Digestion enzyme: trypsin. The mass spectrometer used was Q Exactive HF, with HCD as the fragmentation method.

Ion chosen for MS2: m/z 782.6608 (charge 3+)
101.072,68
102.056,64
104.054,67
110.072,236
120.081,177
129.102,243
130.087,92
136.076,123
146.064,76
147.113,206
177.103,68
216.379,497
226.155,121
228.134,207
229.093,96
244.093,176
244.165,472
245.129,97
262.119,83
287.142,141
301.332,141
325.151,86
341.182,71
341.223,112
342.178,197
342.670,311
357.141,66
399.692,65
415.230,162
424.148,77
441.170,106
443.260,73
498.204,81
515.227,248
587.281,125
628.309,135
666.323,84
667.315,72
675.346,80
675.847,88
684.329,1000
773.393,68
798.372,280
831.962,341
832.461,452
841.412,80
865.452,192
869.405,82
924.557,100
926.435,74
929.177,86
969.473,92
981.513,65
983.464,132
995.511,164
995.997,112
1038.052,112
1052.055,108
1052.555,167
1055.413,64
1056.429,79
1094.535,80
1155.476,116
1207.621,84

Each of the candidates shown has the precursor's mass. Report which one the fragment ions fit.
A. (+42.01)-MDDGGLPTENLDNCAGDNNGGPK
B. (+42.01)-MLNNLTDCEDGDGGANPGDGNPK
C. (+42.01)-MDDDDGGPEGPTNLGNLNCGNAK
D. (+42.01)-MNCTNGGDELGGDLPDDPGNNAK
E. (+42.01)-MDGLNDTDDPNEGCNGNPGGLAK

Choice B ((+42.01)-MLNNLTDCEDGDGGANPGDGNPK). For the b and y ions, the match counts are 2 for A, 14 for B, 1 for C, 1 for D and 1 for E.

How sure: confident
Peak labels: 147.113: y1; 244.165: y2; 415.230: y4; 587.281: y6; 684.329: y7; 342.670: y7++; 798.372: y8; 399.692: y8++; 869.405: y9; 926.435: y10; 983.464: y11; 287.142: b2; 515.227: b4; 628.309: b5; 129.102: y1-H2O; 130.087: y1-NH3; 226.155: y2-H2O; 341.182: y3-NH3; 666.323: y7-H2O; 498.204: b4-NH3; 146.064: a1; 228.134: LN internal; 229.093: NN internal; 342.178: LNN internal; 441.170: PGDGN internal; 102.056: Imm-E; 104.054: Imm-M